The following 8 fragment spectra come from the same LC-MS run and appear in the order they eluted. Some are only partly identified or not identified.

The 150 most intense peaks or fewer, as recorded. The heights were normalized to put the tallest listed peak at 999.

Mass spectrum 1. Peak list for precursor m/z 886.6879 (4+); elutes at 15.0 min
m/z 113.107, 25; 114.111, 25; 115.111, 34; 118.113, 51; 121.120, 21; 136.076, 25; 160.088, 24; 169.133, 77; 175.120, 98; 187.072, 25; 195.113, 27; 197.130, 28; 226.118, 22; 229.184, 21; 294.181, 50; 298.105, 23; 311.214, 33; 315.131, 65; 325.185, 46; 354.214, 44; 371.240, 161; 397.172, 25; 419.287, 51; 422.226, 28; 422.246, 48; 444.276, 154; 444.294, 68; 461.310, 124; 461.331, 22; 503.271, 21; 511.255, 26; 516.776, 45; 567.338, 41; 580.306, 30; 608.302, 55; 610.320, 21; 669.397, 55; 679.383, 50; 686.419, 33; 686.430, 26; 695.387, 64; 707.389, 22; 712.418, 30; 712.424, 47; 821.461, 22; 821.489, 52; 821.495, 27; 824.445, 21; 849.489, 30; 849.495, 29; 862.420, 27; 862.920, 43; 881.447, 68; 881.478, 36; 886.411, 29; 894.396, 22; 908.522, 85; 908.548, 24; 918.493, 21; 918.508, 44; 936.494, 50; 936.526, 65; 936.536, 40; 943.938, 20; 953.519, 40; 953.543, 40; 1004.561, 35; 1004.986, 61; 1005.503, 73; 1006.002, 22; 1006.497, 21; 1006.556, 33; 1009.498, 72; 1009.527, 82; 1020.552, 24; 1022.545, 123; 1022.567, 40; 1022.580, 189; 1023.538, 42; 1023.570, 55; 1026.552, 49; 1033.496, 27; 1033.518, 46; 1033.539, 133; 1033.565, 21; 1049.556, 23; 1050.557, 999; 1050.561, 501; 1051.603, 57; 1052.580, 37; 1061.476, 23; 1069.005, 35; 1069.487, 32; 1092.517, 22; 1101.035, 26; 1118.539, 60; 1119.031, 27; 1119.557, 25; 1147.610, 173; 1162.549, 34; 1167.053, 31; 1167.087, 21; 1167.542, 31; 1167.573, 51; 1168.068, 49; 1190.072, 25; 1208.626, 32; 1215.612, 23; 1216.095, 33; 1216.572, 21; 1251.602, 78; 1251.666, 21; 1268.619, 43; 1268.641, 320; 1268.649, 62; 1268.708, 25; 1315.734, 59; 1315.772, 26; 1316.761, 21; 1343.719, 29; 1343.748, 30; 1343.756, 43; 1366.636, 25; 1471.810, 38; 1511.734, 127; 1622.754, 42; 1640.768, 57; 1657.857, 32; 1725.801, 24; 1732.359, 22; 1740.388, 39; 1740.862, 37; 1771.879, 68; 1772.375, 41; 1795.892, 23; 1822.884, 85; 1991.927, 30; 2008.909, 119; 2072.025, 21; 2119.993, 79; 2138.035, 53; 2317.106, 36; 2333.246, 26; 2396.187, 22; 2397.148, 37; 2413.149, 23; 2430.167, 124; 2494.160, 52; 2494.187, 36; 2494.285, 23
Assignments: y(1) at 175.120 | y(3) at 371.240 | y(6) at 712.424 | y(10) at 1026.552 | y(12) at 1268.649 | y(15) at 1511.734 | y(16) at 1640.768 | y(17)²⁺ at 894.396 | y(18)²⁺ at 943.938 | y(23) at 2397.148 | y(24) at 2494.187 | b(1) at 461.310 | b(3) at 686.430 | b(4) at 849.489 | b(5) at 936.526 | b(6) at 1050.561 | b(7) at 1147.610 | b(9) at 1343.748 | b(10) at 1471.810 | b(12) at 1657.857 | y(3)-NH3 at 354.214 | y(5)-NH3 at 567.338 | y(6)-NH3 at 695.387 | y(7)-NH3 at 824.445 | y(8)-NH3 at 881.447 | y(10)-NH3 at 1009.527 | y(12)-NH3 at 1251.602 | y(13)-NH3 at 1366.636 | y(16)-H2O at 1622.754 | y(18)-CH4SO at 1822.884 | y(23)-H2O²⁺ at 1190.072 | b(3)-NH3 at 669.397 | b(5)-H2O at 918.508 | b(6)-NH3 at 1033.539 | b(6)-H2O²⁺ at 516.776 | b(16)-H2O at 2072.025 | a(4) at 821.495 | a(6) at 1022.567 | parent²⁺ at 1772.375 | internal PPV at 294.181 | internal QGE at 315.131 | internal PVQGE at 511.255 | internal PPVQGE at 608.302 | internal PVQGEV at 610.320 | imm Y at 136.076 | reporter ion at 113.107 | reporter ion at 114.111 | reporter ion at 115.111 | reporter ion at 118.113 | reporter ion at 121.120
Putative peptide: (itraq8)-RPQYSNPPVQGEVM(ox)EGADNQGAGEQGRPVR (confidence 99%)

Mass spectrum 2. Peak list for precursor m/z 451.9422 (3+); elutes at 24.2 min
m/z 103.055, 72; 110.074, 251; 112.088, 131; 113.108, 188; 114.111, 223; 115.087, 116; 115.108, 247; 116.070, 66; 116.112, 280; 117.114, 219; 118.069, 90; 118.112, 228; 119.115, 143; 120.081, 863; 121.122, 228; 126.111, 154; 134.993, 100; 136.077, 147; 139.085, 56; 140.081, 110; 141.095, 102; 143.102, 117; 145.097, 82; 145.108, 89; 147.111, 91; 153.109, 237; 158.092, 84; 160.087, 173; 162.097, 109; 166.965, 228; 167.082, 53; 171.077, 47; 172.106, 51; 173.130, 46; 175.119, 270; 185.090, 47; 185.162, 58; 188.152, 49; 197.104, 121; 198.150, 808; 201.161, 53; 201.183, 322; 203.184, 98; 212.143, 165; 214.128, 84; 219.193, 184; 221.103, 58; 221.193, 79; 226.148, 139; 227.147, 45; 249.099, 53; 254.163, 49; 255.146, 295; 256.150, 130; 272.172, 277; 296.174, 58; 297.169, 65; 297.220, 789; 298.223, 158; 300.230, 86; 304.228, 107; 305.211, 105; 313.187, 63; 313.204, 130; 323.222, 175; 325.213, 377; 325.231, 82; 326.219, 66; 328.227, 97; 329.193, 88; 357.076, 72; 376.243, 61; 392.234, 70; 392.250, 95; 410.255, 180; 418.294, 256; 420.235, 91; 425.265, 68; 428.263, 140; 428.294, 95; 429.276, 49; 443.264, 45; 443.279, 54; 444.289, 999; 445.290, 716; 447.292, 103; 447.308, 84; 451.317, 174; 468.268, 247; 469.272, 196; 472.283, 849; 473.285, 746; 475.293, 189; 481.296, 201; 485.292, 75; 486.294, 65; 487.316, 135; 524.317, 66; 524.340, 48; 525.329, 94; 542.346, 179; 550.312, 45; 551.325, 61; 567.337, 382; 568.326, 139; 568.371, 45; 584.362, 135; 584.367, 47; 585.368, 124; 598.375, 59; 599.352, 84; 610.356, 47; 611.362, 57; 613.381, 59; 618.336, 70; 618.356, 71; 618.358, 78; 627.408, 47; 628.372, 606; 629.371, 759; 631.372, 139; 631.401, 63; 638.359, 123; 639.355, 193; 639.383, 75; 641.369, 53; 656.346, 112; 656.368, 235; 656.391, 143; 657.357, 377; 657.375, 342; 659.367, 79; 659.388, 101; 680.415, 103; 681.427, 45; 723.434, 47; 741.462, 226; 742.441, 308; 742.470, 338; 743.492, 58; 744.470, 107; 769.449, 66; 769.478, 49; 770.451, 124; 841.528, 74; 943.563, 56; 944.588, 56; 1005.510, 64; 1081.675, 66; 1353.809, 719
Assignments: nothing assigned
Putative peptide: no peptide assigned

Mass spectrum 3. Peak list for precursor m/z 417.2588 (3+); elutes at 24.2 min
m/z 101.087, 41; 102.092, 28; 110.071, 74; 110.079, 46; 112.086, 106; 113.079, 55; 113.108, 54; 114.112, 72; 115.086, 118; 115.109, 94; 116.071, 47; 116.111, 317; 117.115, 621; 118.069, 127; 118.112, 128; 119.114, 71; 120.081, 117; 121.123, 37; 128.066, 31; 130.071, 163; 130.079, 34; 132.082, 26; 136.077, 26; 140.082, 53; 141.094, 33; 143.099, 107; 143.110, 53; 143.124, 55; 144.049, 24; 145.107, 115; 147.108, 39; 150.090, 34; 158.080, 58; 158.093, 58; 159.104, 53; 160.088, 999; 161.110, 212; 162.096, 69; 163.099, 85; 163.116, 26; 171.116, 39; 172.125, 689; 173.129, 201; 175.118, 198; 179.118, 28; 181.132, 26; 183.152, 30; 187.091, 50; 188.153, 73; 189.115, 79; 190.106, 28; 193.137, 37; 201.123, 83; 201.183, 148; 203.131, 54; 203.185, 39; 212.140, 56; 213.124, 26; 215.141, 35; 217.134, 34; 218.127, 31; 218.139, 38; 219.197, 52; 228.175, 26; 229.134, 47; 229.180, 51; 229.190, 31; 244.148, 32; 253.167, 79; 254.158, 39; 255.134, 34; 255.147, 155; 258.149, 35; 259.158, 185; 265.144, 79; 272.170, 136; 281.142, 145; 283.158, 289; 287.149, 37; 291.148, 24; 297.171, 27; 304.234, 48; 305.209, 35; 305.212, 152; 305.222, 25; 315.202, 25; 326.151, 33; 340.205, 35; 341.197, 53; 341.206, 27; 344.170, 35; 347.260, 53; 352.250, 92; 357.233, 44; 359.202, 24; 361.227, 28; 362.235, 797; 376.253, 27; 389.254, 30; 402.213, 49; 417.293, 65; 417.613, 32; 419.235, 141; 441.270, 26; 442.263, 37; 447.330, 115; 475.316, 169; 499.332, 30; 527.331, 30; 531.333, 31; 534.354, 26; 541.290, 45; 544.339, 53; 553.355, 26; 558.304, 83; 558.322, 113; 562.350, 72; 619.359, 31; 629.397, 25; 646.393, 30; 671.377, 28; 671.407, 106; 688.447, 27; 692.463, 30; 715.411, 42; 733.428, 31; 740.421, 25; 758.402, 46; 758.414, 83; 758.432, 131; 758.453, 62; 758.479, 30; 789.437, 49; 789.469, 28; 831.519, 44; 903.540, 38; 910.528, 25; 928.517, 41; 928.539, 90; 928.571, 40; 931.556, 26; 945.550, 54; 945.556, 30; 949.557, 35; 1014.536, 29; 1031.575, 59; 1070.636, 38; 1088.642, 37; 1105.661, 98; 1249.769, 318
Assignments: y(1) at 175.118 | y(2) at 272.170 | y(3) at 419.235 | y(6)³⁺ at 259.158 | b(1) at 362.235 | b(2) at 475.316 | b(3) at 562.350 | b(5) at 831.519 | y(1)-NH3 at 158.093 | y(2)-H2O at 254.158 | y(2)-NH3 at 255.147 | y(3)-NH3 at 402.213 | y(4)-NH3 at 558.322 | y(5)-NH3 at 671.407 | y(6)-NH3 at 758.432 | b(3)-H2O at 544.339 | a(2) at 447.330 | a(3) at 534.354 | parent at 1249.769 | imm R-NH3 at 112.086 | tag ion at 305.212 | reporter ion at 113.108 | reporter ion at 114.112 | reporter ion at 115.109 | reporter ion at 116.111 | reporter ion at 117.115 | reporter ion at 118.112 | reporter ion at 119.114
Putative peptide: (itraq8)-GISLRFPR (confidence 80%); (itraq8)-GISIRFPR (confidence 10%)
The I/L forms fit the peaks equally well.

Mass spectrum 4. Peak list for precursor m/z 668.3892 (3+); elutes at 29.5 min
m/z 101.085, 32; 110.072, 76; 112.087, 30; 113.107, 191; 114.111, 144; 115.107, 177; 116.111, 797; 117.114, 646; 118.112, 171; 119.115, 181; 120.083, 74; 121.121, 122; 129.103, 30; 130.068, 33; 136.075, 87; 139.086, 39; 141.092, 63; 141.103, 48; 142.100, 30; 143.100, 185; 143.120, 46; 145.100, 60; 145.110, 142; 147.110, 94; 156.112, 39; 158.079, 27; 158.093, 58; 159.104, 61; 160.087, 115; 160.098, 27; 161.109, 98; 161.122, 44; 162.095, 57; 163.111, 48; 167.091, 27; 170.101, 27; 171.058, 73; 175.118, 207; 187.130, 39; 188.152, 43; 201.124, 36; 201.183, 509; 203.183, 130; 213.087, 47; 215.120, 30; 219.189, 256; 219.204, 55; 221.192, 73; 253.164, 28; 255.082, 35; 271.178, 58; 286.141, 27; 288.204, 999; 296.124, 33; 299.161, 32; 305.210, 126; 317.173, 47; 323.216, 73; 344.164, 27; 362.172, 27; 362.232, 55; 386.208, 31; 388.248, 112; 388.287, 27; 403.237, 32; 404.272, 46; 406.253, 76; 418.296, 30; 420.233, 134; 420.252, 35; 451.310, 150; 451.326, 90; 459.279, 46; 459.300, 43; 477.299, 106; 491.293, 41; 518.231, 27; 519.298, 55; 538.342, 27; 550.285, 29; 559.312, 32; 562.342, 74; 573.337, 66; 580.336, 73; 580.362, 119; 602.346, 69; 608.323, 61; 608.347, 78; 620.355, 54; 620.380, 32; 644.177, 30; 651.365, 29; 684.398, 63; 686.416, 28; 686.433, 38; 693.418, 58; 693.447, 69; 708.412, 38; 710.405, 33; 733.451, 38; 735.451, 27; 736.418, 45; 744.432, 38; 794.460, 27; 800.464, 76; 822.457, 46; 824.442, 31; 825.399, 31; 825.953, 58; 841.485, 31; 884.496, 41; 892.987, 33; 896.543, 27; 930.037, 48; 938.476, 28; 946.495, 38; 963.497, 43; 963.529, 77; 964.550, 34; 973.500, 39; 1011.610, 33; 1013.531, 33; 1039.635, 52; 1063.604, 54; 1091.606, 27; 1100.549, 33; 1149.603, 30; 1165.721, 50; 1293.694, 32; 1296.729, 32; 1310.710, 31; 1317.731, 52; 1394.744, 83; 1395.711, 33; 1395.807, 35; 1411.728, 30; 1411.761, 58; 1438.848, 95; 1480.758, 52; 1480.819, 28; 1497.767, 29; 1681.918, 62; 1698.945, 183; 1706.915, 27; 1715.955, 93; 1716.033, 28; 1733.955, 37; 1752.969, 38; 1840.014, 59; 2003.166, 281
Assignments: y(1) at 175.118 | y(2) at 288.204 | y(3) at 403.237 | y(5) at 573.337 | y(6) at 686.433 | y(7) at 800.464 | y(8) at 963.529 | y(9) at 1395.807 | b(1) at 406.253 | b(2) at 477.299 | b(3) at 608.347 | b(5)²⁺ at 602.346 | b(6) at 1317.731 | b(8)²⁺ at 744.432 | b(10) at 1715.955 | y(1)-NH3 at 158.093 | y(2)-NH3 at 271.178 | y(3)-NH3 at 386.208 | y(8)-NH3 at 946.495 | b(2)-H2O at 459.279 | b(10)-NH3 at 1698.945 | a(3) at 580.336 | parent at 2003.166 | internal GLD at 286.141 | imm R-NH3 at 112.087 | imm Y at 136.075 | reporter ion at 113.107 | reporter ion at 114.111 | reporter ion at 115.107 | reporter ion at 116.111 | reporter ion at 117.114 | reporter ion at 118.112 | reporter ion at 119.115 | reporter ion at 121.121
Putative peptide: (itraq8)-TAMK(itraq8)YNLGLDLR (confidence 99%)

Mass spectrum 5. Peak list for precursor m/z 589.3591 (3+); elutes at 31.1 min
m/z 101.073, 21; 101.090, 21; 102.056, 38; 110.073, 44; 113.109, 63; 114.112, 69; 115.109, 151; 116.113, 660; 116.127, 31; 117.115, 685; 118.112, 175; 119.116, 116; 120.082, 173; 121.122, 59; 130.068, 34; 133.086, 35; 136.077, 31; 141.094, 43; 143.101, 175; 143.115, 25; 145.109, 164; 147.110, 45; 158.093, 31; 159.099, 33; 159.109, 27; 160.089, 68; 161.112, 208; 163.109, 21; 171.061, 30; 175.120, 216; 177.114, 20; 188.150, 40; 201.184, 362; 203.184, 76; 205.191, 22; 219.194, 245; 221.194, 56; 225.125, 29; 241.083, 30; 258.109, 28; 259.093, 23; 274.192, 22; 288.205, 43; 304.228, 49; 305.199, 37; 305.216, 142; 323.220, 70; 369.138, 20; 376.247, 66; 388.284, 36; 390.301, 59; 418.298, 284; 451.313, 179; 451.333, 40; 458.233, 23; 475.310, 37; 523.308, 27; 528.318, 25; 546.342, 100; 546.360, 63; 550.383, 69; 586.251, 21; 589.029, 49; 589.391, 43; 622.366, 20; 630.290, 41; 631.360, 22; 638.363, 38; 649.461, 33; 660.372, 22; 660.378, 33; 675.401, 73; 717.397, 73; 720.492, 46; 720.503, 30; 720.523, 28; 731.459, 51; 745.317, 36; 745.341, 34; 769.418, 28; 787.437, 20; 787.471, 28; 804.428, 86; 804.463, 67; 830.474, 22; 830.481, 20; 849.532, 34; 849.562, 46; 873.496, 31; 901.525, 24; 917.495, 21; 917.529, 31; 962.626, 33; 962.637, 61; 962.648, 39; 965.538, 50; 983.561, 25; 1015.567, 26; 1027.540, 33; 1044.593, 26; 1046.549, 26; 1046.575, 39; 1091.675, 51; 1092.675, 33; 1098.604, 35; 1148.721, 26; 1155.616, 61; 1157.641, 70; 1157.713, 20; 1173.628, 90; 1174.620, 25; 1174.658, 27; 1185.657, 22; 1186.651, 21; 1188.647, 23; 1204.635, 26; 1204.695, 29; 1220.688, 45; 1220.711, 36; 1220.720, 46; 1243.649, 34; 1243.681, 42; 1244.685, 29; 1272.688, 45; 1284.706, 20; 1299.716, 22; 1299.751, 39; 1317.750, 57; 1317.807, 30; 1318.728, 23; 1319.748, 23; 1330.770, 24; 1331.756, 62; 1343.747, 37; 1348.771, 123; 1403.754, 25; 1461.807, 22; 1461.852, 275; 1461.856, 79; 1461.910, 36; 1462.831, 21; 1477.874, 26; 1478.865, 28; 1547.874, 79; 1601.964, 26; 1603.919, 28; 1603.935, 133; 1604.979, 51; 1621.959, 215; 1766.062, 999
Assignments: y(1) at 175.120 | y(2) at 288.205 | y(3) at 720.503 | y(4) at 849.532 | y(5) at 962.626 | y(6) at 1091.675 | y(6)²⁺ at 546.342 | y(7) at 1220.711 | y(8) at 1348.771 | b(1) at 418.298 | b(2) at 546.360 | b(3) at 675.401 | b(4) at 804.428 | b(5) at 917.529 | b(6) at 1046.575 | b(7) at 1478.865 | y(1)-NH3 at 158.093 | y(8)-H2O at 1330.770 | y(8)-NH3 at 1331.756 | b(7)-NH3 at 1461.852 | b(8)-H2O²⁺ at 787.471 | a(1) at 390.301 | parent at 1766.062 | imm Q at 101.073 | imm E at 102.056 | reporter ion at 113.109 | reporter ion at 114.112 | reporter ion at 115.109 | reporter ion at 116.113 | reporter ion at 117.115 | reporter ion at 118.112 | reporter ion at 119.116 | reporter ion at 121.122 | y(6)+i at 1092.675
Putative peptide: (itraq8)-IQEELEK(itraq8)LR (confidence 99%)

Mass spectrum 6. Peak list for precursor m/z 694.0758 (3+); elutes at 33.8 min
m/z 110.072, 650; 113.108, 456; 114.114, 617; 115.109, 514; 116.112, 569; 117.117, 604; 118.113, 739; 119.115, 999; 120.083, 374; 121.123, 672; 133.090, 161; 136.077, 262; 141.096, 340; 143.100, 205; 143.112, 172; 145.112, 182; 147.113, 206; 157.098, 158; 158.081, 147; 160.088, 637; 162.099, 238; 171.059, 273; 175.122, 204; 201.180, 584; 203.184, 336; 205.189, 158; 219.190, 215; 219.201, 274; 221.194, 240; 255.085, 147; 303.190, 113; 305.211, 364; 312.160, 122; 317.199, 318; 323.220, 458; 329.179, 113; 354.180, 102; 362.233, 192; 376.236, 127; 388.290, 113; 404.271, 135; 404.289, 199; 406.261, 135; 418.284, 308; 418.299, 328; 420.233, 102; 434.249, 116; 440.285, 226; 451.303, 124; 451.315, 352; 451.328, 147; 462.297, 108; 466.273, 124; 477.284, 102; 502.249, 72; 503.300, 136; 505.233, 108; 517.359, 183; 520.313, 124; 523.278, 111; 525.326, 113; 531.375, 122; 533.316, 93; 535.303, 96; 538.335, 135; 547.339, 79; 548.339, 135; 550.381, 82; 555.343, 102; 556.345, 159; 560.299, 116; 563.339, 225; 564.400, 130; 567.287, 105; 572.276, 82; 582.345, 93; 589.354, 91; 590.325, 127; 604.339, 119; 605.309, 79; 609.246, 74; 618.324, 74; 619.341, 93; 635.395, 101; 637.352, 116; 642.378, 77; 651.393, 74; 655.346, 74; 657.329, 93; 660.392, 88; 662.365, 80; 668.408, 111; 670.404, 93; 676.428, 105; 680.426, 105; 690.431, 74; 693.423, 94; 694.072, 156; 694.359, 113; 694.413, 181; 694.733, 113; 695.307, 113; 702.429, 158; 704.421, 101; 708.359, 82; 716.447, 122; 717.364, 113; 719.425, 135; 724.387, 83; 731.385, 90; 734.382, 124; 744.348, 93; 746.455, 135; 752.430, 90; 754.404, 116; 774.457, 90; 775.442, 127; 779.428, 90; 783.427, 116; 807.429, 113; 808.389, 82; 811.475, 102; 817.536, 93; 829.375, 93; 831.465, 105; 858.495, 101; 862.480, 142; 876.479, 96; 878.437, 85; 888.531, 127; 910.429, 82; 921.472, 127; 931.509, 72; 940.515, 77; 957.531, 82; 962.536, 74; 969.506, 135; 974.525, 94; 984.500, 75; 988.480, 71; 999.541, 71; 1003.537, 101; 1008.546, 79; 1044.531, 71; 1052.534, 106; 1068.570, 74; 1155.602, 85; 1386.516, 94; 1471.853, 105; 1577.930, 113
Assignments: nothing assigned
Putative peptide: no confident match

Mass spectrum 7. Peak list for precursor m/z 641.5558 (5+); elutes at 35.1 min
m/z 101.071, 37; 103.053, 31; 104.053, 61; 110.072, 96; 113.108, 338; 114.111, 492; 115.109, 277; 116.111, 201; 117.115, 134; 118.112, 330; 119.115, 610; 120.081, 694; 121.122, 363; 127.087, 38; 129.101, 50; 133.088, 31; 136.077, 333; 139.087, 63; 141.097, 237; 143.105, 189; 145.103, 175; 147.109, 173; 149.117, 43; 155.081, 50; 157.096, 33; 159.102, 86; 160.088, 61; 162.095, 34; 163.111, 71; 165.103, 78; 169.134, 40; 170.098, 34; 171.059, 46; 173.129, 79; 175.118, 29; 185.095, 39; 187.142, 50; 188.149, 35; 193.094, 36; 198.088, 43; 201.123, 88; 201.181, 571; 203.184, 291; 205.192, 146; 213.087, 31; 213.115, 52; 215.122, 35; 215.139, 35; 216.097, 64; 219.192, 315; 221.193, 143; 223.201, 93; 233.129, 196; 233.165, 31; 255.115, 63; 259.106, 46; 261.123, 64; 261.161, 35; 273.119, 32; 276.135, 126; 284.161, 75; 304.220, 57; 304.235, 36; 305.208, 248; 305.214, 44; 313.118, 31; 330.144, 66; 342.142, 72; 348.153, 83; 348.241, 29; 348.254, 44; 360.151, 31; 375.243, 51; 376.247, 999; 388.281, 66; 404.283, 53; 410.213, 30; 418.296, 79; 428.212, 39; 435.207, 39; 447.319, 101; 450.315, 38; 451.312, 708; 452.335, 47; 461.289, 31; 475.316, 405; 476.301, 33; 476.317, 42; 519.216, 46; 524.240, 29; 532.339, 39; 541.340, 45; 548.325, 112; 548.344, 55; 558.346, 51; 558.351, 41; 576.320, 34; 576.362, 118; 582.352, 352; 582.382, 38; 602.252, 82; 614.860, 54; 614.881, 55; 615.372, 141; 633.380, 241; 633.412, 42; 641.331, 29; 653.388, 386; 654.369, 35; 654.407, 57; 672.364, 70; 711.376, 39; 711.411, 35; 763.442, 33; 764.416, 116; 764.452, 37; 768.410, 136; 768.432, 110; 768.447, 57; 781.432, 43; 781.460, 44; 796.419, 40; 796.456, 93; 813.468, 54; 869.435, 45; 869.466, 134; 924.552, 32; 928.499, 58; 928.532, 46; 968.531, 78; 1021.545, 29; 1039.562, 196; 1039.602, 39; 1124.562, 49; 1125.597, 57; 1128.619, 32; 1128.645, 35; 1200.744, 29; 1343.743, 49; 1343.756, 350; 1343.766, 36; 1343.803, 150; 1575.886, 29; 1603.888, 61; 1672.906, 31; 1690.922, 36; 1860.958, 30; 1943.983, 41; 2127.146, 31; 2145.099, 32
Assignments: y(1) at 451.312 | y(2) at 582.352 | y(3) at 653.388 | y(4) at 781.460 | y(5) at 928.532 | y(7) at 1128.619 | y(14) at 1860.958 | b(1) at 376.247 | b(2) at 475.316 | b(3) at 576.362 | b(4) at 633.380 | b(5) at 796.456 | b(6)²⁺ at 614.881 | b(7) at 1343.756 | b(9) at 1603.888 | b(10) at 1690.922 | y(4)-H2O at 763.442 | y(4)-NH3 at 764.416 | b(3)-H2O at 558.351 | b(4)-H2O at 615.372 | b(10)-H2O at 1672.906 | b(15)-H2O at 2145.099 | a(1) at 348.254 | a(2) at 447.319 | a(5) at 768.447 | a(9) at 1575.886 | internal GNT at 273.119 | internal PYS-H2O at 330.144 | internal PYS at 348.153 | internal SGNT at 360.151 | internal PYSGN at 519.216 | internal GYK(itraq8)D at 768.410 | imm Q at 101.071 | imm M at 104.053 | imm Y at 136.077 | tag ion at 305.208 | reporter ion at 113.108 | reporter ion at 114.111 | reporter ion at 115.109 | reporter ion at 116.111 | reporter ion at 117.115 | reporter ion at 118.112 | reporter ion at 119.115 | reporter ion at 121.122 | b(2)+i at 476.317
Putative peptide: (itraq8)-AVTGYK(itraq8)DPYSGNTISLFQAMK(itraq8) (confidence 99%)

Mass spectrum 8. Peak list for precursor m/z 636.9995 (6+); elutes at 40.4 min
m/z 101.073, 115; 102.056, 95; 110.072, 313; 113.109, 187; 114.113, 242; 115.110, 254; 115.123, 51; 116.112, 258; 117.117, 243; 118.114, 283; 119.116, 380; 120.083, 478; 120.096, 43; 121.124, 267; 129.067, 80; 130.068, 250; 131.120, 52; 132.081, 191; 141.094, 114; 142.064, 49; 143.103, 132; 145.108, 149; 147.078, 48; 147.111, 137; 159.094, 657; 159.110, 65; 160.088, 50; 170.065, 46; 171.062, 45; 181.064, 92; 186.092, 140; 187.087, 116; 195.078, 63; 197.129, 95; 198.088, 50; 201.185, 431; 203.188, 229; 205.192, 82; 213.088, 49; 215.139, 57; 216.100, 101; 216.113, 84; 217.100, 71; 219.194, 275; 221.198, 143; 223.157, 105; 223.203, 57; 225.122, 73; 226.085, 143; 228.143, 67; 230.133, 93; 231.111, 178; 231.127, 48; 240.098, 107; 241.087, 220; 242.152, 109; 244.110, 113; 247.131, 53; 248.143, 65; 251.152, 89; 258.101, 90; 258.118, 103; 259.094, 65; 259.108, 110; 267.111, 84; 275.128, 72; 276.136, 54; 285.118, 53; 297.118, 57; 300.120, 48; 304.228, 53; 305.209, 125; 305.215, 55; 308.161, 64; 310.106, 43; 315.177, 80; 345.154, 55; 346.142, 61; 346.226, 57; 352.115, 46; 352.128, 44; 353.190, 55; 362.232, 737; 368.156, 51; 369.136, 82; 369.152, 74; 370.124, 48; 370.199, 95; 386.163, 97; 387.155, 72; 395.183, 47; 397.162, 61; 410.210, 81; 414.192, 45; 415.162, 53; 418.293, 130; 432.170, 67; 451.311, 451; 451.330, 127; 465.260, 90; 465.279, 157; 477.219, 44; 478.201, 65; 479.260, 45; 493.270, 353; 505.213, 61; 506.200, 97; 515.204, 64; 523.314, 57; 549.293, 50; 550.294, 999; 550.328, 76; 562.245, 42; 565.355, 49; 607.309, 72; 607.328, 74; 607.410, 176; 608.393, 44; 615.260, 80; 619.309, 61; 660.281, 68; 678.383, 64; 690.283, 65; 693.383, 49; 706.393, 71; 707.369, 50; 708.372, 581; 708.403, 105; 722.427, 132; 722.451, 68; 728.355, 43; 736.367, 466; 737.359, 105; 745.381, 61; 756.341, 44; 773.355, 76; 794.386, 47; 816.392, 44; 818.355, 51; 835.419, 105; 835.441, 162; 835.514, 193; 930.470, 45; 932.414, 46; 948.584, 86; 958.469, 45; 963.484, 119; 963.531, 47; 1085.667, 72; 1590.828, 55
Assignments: y(1) at 451.311 | y(3) at 607.410 | y(4) at 722.427 | y(5) at 835.514 | y(6) at 948.584 | y(7) at 1085.667 | b(1) at 362.232 | b(2) at 493.270 | b(3) at 550.294 | b(4) at 736.367 | b(5) at 835.441 | b(6) at 963.484 | y(11)-NH3 at 1590.828 | a(2) at 465.279 | a(4) at 708.372 | internal QQE-H2O at 368.156 | internal QQE at 386.163 | internal SSQE at 432.170 | internal HIID at 479.260 | imm H at 110.072 | imm W at 159.094 | tag ion at 305.209 | reporter ion at 113.109 | reporter ion at 114.113 | reporter ion at 115.110 | reporter ion at 116.112 | reporter ion at 117.117 | reporter ion at 118.114 | reporter ion at 119.116
Putative peptide: (itraq8)-GMGWVQFSSQEELQNALQQEHHIIDGVK(itraq8) (confidence 90%)

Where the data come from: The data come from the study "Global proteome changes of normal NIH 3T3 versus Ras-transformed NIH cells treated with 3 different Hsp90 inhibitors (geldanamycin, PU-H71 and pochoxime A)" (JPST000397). Sample species: Mus musculus. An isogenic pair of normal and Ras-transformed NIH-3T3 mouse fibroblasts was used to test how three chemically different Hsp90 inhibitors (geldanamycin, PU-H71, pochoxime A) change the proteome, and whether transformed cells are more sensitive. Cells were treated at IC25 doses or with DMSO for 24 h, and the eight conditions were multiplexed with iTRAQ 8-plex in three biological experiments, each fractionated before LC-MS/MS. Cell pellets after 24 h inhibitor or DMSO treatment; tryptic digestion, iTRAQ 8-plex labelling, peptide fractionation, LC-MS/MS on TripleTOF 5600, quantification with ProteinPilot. Sample details: material: cultured fibroblast cells; time: 24 h treatment; medium: DMEM with 10% fetal bovine serum; mixed in run: normal NIH-3T3 and Ras-transformed NIH-3T3 cells treated with vehicle (DMSO), geldanamycin, PU-H71 or pochoxime A. The peptides result from digestion with trypsin. What were the spectra measured on? TripleTOF 5600.